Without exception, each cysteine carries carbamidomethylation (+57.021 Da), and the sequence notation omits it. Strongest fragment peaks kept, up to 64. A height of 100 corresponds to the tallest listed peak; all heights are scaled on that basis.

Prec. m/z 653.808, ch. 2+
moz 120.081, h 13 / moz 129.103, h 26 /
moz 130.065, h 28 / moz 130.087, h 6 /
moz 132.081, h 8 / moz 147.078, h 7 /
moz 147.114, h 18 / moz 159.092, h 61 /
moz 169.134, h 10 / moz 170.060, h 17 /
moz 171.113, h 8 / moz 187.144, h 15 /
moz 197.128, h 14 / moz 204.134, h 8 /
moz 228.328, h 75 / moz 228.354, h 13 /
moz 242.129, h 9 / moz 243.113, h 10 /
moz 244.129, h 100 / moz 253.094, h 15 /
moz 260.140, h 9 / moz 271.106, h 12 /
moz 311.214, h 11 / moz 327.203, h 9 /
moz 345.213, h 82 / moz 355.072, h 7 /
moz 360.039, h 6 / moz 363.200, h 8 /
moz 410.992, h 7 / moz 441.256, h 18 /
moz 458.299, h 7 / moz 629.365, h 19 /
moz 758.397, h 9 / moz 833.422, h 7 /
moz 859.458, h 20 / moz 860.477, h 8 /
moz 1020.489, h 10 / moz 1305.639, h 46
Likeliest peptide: WTCTEGNLPTK
Confidence in the match: firm, 99%
Mods: only the fixed ones
Source protein: PilA1 (pilA1, B6SE73)
Measured neutral mass: 1305.601 Da
Stretches of unproven order: W1-C3, T4-E5, G6-N7, P9-T10
Peak identities:
moz 120.081, h 13, ion none / moz 129.103, h 26, ion y1-H2O /
moz 130.065, h 28, ion none / moz 130.087, h 6, ion y1-NH3 /
moz 132.081, h 8, ion none / moz 147.078, h 7, ion none /
moz 147.114, h 18, ion y1 / moz 159.092, h 61, ion Imm-W /
moz 169.134, h 10, ion none / moz 170.060, h 17, ion none /
moz 171.113, h 8, ion none / moz 187.144, h 15, ion none /
moz 197.128, h 14, ion none / moz 204.134, h 8, ion none /
moz 228.328, h 75, ion none / moz 228.354, h 13, ion none /
moz 242.129, h 9, ion none / moz 243.113, h 10, ion none /
moz 244.129, h 100, ion none / moz 253.094, h 15, ion none /
moz 260.140, h 9, ion a2 / moz 271.106, h 12, ion none /
moz 311.214, h 11, ion none / moz 327.203, h 9, ion y3-H2O /
moz 345.213, h 82, ion y3 / moz 355.072, h 7, ion none /
moz 360.039, h 6, ion none / moz 363.200, h 8, ion none /
moz 410.992, h 7, ion none / moz 441.256, h 18, ion none /
moz 458.299, h 7, ion y4 / moz 629.365, h 19, ion y6 /
moz 758.397, h 9, ion none / moz 833.422, h 7, ion none /
moz 859.458, h 20, ion y8 / moz 860.477, h 8, ion none /
moz 1020.489, h 10, ion none / moz 1305.639, h 46, ion none

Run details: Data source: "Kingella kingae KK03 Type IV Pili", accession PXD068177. Organism(s): Kingella kingae PYKK081. Proteomic identification of proteins in purified type IV pili from wild-type Kingella kingae strain KK03, used to find the minor pilins that make up the pilus. A single pilus preparation was analysed; the rest of the study used genetics, adherence, motility and transformation assays. Sample details: strain: KK03; genotype: wild type; material: purified type IV pili; medium: chocolate agar. The enzyme used for digestion was trypsin. Measurements were performed with Orbitrap Exploris 480 as the instrument.